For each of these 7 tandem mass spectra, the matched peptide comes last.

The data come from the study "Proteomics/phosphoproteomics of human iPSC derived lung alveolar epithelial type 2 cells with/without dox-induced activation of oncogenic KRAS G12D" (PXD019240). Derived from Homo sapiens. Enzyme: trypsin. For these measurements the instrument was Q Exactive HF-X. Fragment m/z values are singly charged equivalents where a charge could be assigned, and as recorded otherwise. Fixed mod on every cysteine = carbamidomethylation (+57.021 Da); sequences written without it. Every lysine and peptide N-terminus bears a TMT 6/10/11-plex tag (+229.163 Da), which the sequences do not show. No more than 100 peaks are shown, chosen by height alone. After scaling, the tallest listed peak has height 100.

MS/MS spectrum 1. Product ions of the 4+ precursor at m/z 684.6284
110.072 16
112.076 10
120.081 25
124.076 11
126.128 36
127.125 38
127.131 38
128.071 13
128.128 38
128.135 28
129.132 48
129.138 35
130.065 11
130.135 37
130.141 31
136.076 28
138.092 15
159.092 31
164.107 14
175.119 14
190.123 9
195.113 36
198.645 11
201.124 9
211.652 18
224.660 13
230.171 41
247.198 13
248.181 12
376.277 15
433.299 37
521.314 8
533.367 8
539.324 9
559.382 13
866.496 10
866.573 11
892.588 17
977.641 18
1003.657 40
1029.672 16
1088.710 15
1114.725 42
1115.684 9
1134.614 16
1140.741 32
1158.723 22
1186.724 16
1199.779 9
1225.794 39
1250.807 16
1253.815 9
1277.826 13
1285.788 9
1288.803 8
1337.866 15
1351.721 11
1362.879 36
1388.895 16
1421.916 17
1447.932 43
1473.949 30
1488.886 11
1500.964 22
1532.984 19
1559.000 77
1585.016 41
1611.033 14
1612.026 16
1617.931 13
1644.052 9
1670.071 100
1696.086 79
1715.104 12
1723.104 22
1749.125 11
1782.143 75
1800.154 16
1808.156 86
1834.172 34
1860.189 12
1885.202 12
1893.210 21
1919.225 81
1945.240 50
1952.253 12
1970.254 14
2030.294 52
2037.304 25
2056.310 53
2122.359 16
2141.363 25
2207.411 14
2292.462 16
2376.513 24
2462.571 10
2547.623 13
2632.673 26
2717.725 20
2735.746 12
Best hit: NLPYKITAEEM(ox)YDIFGK, probability 0.90
Monoisotopic mass: 2734.4860 Da | Precursor error: -0.6 ppm | Matched intensity: 21% | Organism: Homo sapiens | Observed mass: 2734.484 Da
Fragment matches: 376.277 = y1, 433.299 = y2, 1288.803 = b7, 1488.886 = b9, 1617.931 = b10, 120.081 = F immonium, 136.076 = Y immonium, 230.171 = intact tag, 126.128 = reporter, 127.125 = reporter, 127.131 = reporter, 128.128 = reporter, 128.135 = reporter, 129.132 = reporter, 129.138 = reporter, 130.135 = reporter, 130.141 = reporter

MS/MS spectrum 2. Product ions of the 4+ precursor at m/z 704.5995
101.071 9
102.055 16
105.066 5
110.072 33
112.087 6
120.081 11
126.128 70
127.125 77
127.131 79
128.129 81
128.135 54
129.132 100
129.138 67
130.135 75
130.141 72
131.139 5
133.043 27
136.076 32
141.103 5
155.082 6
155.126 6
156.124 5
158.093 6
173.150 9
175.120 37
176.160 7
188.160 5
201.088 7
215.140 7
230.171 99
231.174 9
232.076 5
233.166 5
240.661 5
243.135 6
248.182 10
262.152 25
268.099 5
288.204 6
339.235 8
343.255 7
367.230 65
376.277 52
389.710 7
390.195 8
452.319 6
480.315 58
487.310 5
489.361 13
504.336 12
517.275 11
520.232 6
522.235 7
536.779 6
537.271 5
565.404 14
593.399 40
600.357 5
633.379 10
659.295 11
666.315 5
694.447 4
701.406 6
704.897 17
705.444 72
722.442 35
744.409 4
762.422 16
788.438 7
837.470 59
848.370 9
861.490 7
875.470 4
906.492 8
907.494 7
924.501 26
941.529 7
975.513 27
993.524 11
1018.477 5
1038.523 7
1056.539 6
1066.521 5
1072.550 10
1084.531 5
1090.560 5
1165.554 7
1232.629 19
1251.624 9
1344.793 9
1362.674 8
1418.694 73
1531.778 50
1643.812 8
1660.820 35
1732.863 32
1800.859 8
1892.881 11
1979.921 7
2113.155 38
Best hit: HILEDSCAELGESKEHMESR, probability 0.99
Monoisotopic mass: 2814.3682 Da | Precursor error: +0.2 ppm | Matched intensity: 71% | Organism: Homo sapiens | Observed mass: 2814.369 Da
Fragment matches: 175.120 = y1, 262.152 = y2, 522.235 = y4, 659.295 = y5, 1232.629 = y8, 1418.694 = y10, 1531.778 = y11, 1660.820 = y12, 367.230 = b1, 480.315 = b2, 240.661 = b2++, 593.399 = b3, 722.442 = b4, 837.470 = b5, 924.501 = b6, 1084.531 = b7, 158.093 = y1-NH3, 906.492 = b6-H2O, 1066.521 = b7-H2O, 339.235 = a1, 452.319 = a2, 565.404 = a3, 694.447 = a4, 1056.539 = a7, 201.088 = AE internal, 215.140 = LE-CO internal, 232.076 = CA internal, 243.135 = LE internal, 487.310 = KE internal, 102.055 = E immonium, 110.072 = H immonium, 112.087 = R-NH3 immonium, 133.043 = C(cam) immonium, 230.171 = intact tag, 126.128 = reporter, 127.125 = reporter, 127.131 = reporter, 128.129 = reporter, 128.135 = reporter, 129.132 = reporter, 129.138 = reporter, 130.135 = reporter, 130.141 = reporter, 131.139 = reporter, 231.174 = intact tag iso1, 907.494 = b6-H2O iso1

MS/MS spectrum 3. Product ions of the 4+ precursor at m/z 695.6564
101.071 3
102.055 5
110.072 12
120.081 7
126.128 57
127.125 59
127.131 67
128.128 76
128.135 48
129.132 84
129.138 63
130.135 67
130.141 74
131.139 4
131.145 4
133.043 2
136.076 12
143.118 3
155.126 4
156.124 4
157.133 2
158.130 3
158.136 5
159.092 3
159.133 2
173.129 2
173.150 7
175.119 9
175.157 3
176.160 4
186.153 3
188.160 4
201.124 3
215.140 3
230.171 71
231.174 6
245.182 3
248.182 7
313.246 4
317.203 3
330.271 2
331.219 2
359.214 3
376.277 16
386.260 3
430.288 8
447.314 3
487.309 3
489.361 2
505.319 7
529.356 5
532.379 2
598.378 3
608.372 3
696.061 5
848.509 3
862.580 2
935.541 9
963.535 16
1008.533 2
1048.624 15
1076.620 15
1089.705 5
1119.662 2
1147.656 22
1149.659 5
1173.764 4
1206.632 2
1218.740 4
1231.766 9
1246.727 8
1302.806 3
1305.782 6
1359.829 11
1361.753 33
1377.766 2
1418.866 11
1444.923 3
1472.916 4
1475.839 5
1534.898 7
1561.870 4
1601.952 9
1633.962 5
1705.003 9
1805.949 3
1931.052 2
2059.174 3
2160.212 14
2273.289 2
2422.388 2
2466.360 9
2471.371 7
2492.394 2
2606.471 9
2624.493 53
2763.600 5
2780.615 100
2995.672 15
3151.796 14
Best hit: EKCSIAVDISENLKEK, probability 0.99
Monoisotopic mass: 2778.5973 Da | Precursor error: -0.3 ppm | Matched intensity: 65% | Organism: Homo sapiens | Observed mass: 2778.596 Da
Fragment matches: 376.277 = y1, 505.319 = y2, 862.580 = y3, 1089.705 = y5, 1218.740 = y6, 1305.782 = y7, 1418.866 = y8, 359.214 = b1, 963.535 = b4, 1076.620 = b5, 1147.656 = b6, 1246.727 = b7, 1361.753 = b8, 1561.870 = b10, 487.309 = y2-H2O, 331.219 = a1, 848.509 = a3, 935.541 = a4, 1048.624 = a5, 1119.662 = a6, 102.055 = E immonium, 133.043 = C(cam) immonium, 230.171 = intact tag, 126.128 = reporter, 127.125 = reporter, 127.131 = reporter, 128.128 = reporter, 128.135 = reporter, 129.132 = reporter, 129.138 = reporter, 130.135 = reporter, 130.141 = reporter, 131.139 = reporter, 131.145 = reporter, 231.174 = intact tag iso1

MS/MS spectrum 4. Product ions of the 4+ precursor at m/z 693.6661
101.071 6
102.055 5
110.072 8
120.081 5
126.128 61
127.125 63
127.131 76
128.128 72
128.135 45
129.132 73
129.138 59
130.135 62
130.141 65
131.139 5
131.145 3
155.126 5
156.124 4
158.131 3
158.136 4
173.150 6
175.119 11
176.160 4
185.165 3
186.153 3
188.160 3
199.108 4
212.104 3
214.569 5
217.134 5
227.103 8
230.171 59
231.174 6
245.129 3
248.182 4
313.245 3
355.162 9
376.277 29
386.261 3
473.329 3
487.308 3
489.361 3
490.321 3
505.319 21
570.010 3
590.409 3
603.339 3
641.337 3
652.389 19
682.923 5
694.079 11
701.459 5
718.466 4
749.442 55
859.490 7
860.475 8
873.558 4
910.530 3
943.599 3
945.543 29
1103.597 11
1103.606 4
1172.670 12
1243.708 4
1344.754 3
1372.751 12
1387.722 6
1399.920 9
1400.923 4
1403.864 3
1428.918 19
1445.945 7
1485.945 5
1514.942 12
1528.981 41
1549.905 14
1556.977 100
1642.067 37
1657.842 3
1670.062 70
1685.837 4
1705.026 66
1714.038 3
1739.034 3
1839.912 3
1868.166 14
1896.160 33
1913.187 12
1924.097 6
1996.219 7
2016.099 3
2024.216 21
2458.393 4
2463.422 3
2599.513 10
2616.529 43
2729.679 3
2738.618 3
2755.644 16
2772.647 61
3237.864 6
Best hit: KENDLNAEPNLKQTIK, probability 0.90
Monoisotopic mass: 2770.6364 Da | Precursor error: -0.4 ppm | Matched intensity: 46% | Organism: Homo sapiens | Observed mass: 2770.635 Da
Fragment matches: 376.277 = y1, 489.361 = y2, 590.409 = y3, 718.466 = y4, 1399.920 = y8, 1714.038 = y11, 945.543 = b4, 1172.670 = b6, 1243.708 = b7, 1372.751 = b8, 1344.754 = a8, 101.071 = Q immonium, 102.055 = E immonium, 230.171 = intact tag, 126.128 = reporter, 127.125 = reporter, 127.131 = reporter, 128.128 = reporter, 128.135 = reporter, 129.132 = reporter, 129.138 = reporter, 130.135 = reporter, 130.141 = reporter, 131.139 = reporter, 131.145 = reporter, 231.174 = intact tag iso1, 1400.923 = y8 iso1

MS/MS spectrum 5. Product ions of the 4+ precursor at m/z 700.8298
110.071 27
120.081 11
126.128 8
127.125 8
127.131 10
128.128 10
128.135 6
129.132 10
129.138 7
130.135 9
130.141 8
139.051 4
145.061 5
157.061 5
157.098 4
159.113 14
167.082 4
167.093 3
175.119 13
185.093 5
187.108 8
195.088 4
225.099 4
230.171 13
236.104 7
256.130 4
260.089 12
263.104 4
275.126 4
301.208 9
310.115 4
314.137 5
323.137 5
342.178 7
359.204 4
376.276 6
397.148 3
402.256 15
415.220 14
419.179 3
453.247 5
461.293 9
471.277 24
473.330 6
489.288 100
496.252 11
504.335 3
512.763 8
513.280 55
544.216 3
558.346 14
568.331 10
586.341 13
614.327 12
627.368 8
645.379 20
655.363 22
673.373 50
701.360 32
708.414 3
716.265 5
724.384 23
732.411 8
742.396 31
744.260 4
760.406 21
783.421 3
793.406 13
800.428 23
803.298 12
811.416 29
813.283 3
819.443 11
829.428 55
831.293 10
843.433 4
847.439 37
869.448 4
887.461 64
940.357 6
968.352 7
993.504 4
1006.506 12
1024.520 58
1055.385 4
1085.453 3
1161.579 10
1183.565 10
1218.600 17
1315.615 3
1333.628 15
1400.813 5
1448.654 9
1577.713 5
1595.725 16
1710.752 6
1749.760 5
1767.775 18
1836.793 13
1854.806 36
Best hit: ATSPSSSVSGDFDDGHHSVSTPGPSR, probability 0.99
Monoisotopic mass: 2799.2899 Da | Precursor error: +0.1 ppm | Matched intensity: 81% | Organism: Homo sapiens | Observed mass: 2799.290 Da
Fragment matches: 175.119 = y1, 359.204 = y3, 513.280 = y5, 614.327 = y6, 800.428 = y8, 887.461 = y9, 1024.520 = y10, 512.763 = y10++, 342.178 = y10+++, 1161.579 = y11, 1218.600 = y12, 1333.628 = y13, 1448.654 = y14, 1595.725 = y15, 1710.752 = y16, 1767.775 = y17, 1854.806 = y18, 301.208 = b1, 402.256 = b2, 489.288 = b3, 586.341 = b4, 673.373 = b5, 760.406 = b6, 847.439 = b7, 496.252 = y5-NH3, 869.448 = y9-H2O, 1006.506 = y10-H2O, 1315.615 = y13-H2O, 1577.713 = y15-H2O, 1749.760 = y17-H2O, 1836.793 = y18-H2O, 471.277 = b3-H2O, 568.331 = b4-H2O, 655.363 = b5-H2O, 742.396 = b6-H2O, 829.428 = b7-H2O, 461.293 = a3, 558.346 = a4, 645.379 = a5, 732.411 = a6, 819.443 = a7, 145.061 = SG internal, 157.098 = SP-CO internal, 159.113 = SV-CO internal, 167.082 = SP-H2O internal, 167.093 = GH-CO internal, 185.093 = SP internal, 187.108 = SV internal, 195.088 = GH internal, 225.099 = HS internal, 256.130 = TPG internal, 260.089 = SGD internal, 263.104 = DF internal, 275.126 = HH internal, 310.115 = DGH internal, 419.179 = GHHS internal, 110.071 = H immonium, 120.081 = F immonium, 230.171 = intact tag, 126.128 = reporter, 127.125 = reporter, 127.131 = reporter, 128.128 = reporter, 128.135 = reporter, 129.132 = reporter, 129.138 = reporter, 130.135 = reporter, 130.141 = reporter

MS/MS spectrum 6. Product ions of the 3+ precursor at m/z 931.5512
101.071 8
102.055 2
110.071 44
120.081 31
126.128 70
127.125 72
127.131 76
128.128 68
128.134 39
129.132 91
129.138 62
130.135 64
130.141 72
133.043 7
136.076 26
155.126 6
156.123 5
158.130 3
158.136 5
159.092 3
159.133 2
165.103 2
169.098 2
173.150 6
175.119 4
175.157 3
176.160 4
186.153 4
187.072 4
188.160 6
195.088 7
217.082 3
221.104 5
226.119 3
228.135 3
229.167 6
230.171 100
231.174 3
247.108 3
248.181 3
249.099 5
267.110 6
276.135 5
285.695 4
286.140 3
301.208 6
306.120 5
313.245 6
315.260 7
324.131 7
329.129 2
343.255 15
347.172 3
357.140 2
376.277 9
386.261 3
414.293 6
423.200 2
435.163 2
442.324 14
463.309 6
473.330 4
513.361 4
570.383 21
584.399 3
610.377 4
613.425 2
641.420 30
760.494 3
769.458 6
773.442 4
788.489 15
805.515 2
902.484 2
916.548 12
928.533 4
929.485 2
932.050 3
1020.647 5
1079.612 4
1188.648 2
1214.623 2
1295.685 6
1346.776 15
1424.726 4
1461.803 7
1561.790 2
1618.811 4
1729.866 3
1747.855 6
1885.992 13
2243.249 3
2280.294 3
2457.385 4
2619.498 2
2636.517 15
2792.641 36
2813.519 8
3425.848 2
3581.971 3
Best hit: ALVAYYQKYVDEASKK, probability 0.90
Monoisotopic mass: 2791.6295 Da | Precursor error: +0.8 ppm | Matched intensity: 63% | Organism: Homo sapiens | Observed mass: 2791.632 Da
Fragment matches: 376.277 = y1, 1020.647 = y5, 2280.294 = y13, 301.208 = b1, 414.293 = b2, 513.361 = b3, 584.399 = b4, 2792.641 = precursor, 101.071 = Q immonium, 102.055 = E immonium, 136.076 = Y immonium, 230.171 = intact tag, 126.128 = reporter, 127.125 = reporter, 127.131 = reporter, 128.128 = reporter, 128.134 = reporter, 129.132 = reporter, 129.138 = reporter, 130.135 = reporter, 130.141 = reporter, 231.174 = intact tag iso1

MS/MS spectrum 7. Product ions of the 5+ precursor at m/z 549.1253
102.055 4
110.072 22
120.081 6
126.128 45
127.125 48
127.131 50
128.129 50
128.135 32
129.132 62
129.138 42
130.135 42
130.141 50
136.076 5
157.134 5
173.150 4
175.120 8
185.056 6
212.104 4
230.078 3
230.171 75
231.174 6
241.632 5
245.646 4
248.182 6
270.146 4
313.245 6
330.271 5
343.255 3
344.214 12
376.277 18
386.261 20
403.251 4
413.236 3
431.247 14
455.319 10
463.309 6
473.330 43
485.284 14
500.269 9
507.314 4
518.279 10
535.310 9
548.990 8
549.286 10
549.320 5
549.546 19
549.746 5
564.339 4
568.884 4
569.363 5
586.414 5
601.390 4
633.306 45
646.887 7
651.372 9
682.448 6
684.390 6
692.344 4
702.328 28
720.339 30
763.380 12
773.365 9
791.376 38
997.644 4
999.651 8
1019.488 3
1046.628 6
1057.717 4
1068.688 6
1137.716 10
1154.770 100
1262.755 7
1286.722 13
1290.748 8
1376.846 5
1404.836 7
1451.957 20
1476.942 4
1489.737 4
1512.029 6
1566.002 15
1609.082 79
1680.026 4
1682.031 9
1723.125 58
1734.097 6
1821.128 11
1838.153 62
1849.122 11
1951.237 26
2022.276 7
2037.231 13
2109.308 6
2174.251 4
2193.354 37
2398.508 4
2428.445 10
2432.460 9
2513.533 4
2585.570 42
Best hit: NSSDSAIDNPKPNKLPK, probability 0.99
Monoisotopic mass: 2740.5895 Da | Precursor error: +0.2 ppm | Matched intensity: 71% | Organism: Homo sapiens | Observed mass: 2740.590 Da
Fragment matches: 376.277 = y1, 473.330 = y2, 586.414 = y3, 1057.717 = y5, 1154.770 = y6, 1512.029 = y7, 1609.082 = y8, 1723.125 = y9, 1838.153 = y10, 1951.237 = y11, 2022.276 = y12, 2109.308 = y13, 344.214 = b1, 431.247 = b2, 518.279 = b3, 633.306 = b4, 720.339 = b5, 791.376 = b6, 1019.488 = b8, 455.319 = y2-H2O, 1821.128 = y10-NH3, 413.236 = b2-H2O, 500.269 = b3-H2O, 702.328 = b5-H2O, 773.365 = b6-H2O, 403.251 = a2, 692.344 = a5, 763.380 = a6, 212.104 = NP internal, 230.078 = DN internal, 569.363 = NPK internal, 682.448 = PNKL internal, 684.390 = DNPK internal, 230.171 = intact tag, 126.128 = reporter, 127.125 = reporter, 127.131 = reporter, 128.129 = reporter, 128.135 = reporter, 129.132 = reporter, 129.138 = reporter, 130.135 = reporter, 130.141 = reporter, 231.174 = intact tag iso1